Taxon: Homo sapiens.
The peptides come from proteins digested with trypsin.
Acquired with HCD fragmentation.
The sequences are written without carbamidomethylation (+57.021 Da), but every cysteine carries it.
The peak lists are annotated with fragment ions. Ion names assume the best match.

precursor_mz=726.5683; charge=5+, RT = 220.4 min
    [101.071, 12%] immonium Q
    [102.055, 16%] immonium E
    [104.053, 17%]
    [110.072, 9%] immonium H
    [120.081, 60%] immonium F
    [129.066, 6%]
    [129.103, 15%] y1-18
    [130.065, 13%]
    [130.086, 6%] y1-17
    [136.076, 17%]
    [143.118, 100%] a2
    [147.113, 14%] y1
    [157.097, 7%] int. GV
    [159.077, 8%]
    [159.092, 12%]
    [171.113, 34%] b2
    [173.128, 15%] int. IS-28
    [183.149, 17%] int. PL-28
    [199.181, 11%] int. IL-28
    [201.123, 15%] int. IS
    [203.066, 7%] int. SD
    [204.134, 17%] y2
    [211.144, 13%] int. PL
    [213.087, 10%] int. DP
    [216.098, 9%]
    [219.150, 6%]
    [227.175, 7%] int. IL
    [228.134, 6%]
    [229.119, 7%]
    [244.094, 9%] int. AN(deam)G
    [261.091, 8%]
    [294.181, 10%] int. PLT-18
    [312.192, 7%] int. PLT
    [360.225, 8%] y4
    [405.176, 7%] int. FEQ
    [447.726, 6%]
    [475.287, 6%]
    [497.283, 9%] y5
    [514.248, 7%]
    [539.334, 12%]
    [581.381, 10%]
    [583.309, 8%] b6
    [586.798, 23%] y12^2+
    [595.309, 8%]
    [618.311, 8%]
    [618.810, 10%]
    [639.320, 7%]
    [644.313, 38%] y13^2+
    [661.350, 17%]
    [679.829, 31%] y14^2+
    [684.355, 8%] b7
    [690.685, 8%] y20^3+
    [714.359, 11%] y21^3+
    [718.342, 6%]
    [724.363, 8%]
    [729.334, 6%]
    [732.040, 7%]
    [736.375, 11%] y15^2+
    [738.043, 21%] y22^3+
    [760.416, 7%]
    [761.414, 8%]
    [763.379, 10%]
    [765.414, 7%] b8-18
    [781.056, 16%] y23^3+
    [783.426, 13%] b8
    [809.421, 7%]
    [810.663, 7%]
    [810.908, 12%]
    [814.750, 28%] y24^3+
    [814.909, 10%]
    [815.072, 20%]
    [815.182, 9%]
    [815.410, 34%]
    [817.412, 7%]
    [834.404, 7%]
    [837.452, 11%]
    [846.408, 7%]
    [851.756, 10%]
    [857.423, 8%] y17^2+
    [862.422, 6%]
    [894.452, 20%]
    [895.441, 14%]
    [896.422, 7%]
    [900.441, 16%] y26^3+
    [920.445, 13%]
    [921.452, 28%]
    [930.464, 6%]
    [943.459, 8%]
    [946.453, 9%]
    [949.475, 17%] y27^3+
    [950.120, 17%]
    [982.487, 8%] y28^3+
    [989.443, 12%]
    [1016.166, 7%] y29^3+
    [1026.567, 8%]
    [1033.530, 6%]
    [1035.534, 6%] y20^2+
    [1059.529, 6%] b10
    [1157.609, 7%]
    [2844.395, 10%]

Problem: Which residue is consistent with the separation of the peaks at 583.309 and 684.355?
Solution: They sit 101.046 apart, and that matches threonine (T) (residue mass 101.048).

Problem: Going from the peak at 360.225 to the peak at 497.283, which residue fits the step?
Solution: With a residue mass of 137.059, histidine (H) matches the gap of 137.058.

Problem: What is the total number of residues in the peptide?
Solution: The peptide is 35 residues long.

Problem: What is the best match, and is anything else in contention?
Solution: GISDPLTVFEQTEAAAREEILAN(deam)GGSLSHHHGVGK
Certainty: 0.99

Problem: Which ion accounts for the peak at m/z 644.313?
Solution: m/z 644.313 is due to y13^2+, that is, the last 13 residues (NGGSLSHHHGVGK), charge 2+.

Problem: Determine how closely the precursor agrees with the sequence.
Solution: m/z calculated: 726.5656. Resulting error: +3.7 ppm.

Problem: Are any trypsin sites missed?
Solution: Missed after R17; count 1.